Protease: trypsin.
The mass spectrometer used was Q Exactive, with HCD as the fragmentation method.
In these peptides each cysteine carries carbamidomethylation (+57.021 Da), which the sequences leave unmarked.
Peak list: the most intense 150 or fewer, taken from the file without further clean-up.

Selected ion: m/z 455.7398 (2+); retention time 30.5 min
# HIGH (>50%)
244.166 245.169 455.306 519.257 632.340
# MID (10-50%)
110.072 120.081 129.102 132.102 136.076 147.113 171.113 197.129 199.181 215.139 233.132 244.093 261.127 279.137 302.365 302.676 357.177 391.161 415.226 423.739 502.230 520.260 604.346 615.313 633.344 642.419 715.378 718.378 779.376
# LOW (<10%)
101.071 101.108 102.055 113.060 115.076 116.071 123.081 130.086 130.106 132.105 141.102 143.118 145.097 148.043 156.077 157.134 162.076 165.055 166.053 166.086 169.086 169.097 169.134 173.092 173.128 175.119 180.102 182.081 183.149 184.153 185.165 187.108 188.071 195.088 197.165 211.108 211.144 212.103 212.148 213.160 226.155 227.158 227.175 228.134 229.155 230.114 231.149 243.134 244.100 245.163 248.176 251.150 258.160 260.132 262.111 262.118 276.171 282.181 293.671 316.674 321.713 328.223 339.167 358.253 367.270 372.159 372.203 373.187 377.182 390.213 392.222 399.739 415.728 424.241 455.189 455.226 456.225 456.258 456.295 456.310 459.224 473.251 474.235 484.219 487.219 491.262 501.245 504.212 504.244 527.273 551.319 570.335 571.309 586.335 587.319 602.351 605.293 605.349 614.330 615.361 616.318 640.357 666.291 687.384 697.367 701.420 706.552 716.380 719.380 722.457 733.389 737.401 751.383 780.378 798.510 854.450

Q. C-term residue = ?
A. Leucine or isoleucine, L/I.

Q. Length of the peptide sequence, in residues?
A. Residues: 7.

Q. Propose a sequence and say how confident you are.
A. KFNEIM[+15.9949]L
ID confidence: near certain

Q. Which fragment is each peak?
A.
mz,ion
101.108,a1+
102.055,imm E
120.081,imm F
132.102,y1+
215.139,y2-CH4SO+
248.176,a2+
258.160,b2-H2O+
260.132,b4++
261.127,y2-H2O+
276.171,b2+
279.137,y2+
316.674,b5++
328.223,y3-CH4SO+
339.167,NEI-H2O internal
357.177,NEI internal
372.203,b3-H2O+
373.187,b3-NH3+
390.213,b3+
391.161,FNE internal
392.222,y3+
423.739,precursor-CH4SO++
424.241,precursor-CH4SO++ isotope
491.262,a4+
501.245,b4-H2O+
502.230,b4-NH3+
504.212,NEIM[+15.9949] internal
504.244,FNEI internal
519.257,b4+
520.260,b4+ isotope
571.309,y5-CH4SO+
604.346,a5+
605.349,a5+ isotope
614.330,b5-H2O+
615.313,b5-NH3+
616.318,b5-NH3+ isotope
632.340,b5+
633.344,b5+ isotope
715.378,b6-CH4SO+
716.380,b6-CH4SO+ isotope
718.378,y6-CH4SO+
719.380,y6-CH4SO+ isotope
751.383,a6+
779.376,b6+
780.378,b6+ isotope

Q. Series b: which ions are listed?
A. b2, b3, b4, b5 and b6.

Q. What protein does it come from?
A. Penicillin-binding protein 1A (mrcA, A0A378K646), residues 144 to 150; number of other genes with the same peptide: 5.